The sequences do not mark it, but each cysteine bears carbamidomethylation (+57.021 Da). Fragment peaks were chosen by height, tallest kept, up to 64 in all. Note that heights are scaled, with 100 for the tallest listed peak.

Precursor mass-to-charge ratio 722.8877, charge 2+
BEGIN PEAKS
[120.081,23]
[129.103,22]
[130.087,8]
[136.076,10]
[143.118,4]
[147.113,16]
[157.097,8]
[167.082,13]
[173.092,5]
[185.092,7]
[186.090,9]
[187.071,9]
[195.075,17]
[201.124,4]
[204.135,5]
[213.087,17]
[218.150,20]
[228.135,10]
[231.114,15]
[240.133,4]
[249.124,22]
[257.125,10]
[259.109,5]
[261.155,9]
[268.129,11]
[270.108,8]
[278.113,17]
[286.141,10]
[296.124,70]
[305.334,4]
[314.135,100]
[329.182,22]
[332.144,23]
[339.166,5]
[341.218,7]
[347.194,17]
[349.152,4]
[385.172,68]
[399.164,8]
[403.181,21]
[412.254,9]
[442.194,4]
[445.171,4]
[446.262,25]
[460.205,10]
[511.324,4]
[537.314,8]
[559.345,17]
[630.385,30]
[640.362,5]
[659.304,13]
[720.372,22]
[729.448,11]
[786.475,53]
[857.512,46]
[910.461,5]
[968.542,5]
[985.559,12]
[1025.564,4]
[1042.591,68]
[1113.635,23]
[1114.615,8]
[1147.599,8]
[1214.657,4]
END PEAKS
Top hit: [Acetyl]-STTAGQAGVALVEAK
Certainty: 99%
Mods: acetylation on the N-terminus
Chemical formula: C61H105N17O23
Monoisotopic mass: 1443.7569 Da
Matched intensity: 67%
Observed mass: 1443.761 Da
Peak assignments: y1-18 (129.103) | y1-17 (130.087) | y1 (147.113) | GV internal (157.097) | TA internal (173.092) | GQ internal (186.090) | y2-17 (201.124) | b2-18 (213.087) | y2 (218.150) | AGV internal (228.135) | AGQ internal (257.125) | b3-18 (314.135) | y3-18 (329.182) | b3 (332.144) | GVAL internal (341.218) | y3 (347.194) | b4-18 (385.172) | b4 (403.181) | b5-18 (442.194) | y4 (446.262) | b5 (460.205) | y5 (559.345) | y6 (630.385) | b7 (659.304) | y7 (729.448) | y8 (786.475) | y9 (857.512) | y10-17 (968.542) | y10 (985.559) | y11-17 (1025.564) | y11 (1042.591) | y12 (1113.635)

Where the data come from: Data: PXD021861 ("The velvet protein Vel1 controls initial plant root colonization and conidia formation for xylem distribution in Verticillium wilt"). The sample under study is from Verticillium dahliae JR2. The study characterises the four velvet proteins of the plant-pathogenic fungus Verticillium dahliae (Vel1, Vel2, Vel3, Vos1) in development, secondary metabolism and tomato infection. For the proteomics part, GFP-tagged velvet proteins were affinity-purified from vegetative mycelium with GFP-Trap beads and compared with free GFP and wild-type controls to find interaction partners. Sample details: strain: JR2; material: vegetative mycelium; medium: potato dextrose medium; time: 72 h growth; extract: GFP-Trap affinity pull-down eluate. The protease here was trypsin. How were the spectra acquired? On Q Exactive HF, using HCD.